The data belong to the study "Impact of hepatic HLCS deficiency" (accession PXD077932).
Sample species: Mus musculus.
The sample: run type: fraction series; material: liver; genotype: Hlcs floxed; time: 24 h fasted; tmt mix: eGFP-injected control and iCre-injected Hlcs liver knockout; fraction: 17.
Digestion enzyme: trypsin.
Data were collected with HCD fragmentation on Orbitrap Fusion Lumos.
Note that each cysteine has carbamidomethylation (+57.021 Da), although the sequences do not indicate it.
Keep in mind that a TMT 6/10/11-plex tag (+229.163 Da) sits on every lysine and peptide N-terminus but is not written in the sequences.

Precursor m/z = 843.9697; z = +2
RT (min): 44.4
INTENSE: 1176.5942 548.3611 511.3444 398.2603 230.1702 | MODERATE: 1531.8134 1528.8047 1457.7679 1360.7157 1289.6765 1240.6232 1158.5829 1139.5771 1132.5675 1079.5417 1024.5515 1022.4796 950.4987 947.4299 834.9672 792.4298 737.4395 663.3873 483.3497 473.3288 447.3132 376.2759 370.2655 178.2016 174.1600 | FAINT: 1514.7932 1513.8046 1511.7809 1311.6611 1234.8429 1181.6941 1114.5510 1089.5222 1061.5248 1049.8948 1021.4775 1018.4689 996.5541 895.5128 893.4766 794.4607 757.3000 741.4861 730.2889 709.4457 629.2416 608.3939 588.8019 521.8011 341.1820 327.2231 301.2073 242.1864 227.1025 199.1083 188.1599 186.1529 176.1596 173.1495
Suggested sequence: PALPEGTEDTAK
Assignment confidence: 0.99
PTMs: only the fixed ones
Error: +0.4 ppm
Bonds covered: 11 of 11
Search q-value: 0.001
Protein's organism: Mus musculus
Precursor neutral mass: 1685.925 Da
Order taken from the database: none
Interpreted peaks: 199.1083 -> internal PE-28, 227.1025 -> internal PE, 230.1702 -> whole tag, 327.2231 -> b1, 370.2655 -> a2, 376.2759 -> y1, 398.2603 -> b2, 447.3132 -> y2, 483.3497 -> a3, 511.3444 -> b3, 548.3611 -> y3, 588.8019 -> y9(2+), 608.3939 -> b4, 629.2416 -> internal PEGTED, 663.3873 -> y4, 709.4457 -> a5, 737.4395 -> b5, 792.4298 -> y5, 794.4607 -> b6, 834.9672 -> prec-18(2+), 893.4766 -> y6, 895.5128 -> b7, 950.4987 -> y7, 996.5541 -> a8, 1024.5515 -> b8, 1061.5248 -> y8-18, 1079.5417 -> y8, 1139.5771 -> b9, 1158.5829 -> y9-18, 1176.5942 -> y9, 1240.6232 -> b10, 1289.6765 -> y10, 1311.6611 -> b11, 1360.7157 -> y11